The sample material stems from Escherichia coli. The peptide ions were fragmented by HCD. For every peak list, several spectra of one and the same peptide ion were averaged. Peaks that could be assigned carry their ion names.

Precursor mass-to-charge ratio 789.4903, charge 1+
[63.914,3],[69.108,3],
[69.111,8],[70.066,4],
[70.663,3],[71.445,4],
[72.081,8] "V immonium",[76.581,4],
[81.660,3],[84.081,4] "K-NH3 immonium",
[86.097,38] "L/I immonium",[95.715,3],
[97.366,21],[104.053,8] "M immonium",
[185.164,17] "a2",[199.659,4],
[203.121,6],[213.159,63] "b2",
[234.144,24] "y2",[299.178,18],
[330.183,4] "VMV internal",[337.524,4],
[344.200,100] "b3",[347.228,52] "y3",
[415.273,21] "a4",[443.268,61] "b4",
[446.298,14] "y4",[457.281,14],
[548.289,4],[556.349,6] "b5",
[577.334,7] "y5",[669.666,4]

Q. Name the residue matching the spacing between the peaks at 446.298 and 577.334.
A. The observed gap, 131.036, agrees with the residue mass of methionine (M), 131.040.

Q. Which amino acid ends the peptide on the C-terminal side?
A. K = lysine.

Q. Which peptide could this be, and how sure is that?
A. LVMVISK [confident]